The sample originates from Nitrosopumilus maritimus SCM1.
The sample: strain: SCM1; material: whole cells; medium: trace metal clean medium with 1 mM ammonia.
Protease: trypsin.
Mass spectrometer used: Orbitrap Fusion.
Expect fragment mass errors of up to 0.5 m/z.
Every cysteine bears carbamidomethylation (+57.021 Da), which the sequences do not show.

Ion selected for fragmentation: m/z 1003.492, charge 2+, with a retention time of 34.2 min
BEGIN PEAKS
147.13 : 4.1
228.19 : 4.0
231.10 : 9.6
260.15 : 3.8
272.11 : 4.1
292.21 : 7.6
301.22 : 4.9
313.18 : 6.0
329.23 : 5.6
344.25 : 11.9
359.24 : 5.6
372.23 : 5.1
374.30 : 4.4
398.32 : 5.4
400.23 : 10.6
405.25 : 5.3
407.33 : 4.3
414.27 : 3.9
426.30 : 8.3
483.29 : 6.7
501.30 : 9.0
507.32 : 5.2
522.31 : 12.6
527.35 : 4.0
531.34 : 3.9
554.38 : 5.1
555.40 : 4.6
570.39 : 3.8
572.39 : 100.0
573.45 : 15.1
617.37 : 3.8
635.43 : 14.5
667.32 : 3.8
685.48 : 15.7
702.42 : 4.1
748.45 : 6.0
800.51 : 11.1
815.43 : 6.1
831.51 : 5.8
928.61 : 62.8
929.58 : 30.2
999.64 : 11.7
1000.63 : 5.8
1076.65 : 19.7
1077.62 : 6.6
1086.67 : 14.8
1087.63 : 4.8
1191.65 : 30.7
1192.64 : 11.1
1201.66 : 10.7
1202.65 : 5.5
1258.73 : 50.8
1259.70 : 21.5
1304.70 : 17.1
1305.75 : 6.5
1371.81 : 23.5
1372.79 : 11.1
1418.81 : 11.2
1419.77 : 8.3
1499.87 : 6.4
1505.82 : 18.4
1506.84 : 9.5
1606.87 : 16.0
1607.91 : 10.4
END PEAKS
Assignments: y1 +K 147.13 | y2 +I 260.15 | y3 +N 374.30 | y5 +PT 572.39 | y6 +I 685.48 | y7 +D 800.51 | y8 +E 929.58 | y9 +F 1076.65 | y10 +D 1191.65 | y11 +L 1304.70 | y12 +N 1418.81 | y13 +S 1505.82 | y14 +T 1606.87 | b3 +GDV 272.11 | b4 +G 329.23 | b5 +A 400.23 | b6 +T 501.30 | b8 +SN 702.42 | b9 +L 815.43 | y5-18 554.38 | b6-18 483.29 | b7-18 570.39 | a4 301.22 | a5 372.23 | y5 iso1 573.45 | y10 iso1 1192.64 | y11 iso1 1305.75 | y12 iso1 1419.77 | y13 iso1 1506.84 | y14 iso1 1607.91
Top hit: GDVGATSNLDFEDIPTNIK
Confidence in the match: near certain, 99%
Other possibilities: -
PTMs: none
Protein match: ABC-type phosphate/phosphonate transport system periplasmic component-like protein (Nmar_0250, A9A318)
Residues: 216-234
Observed mass: 2004.969 Da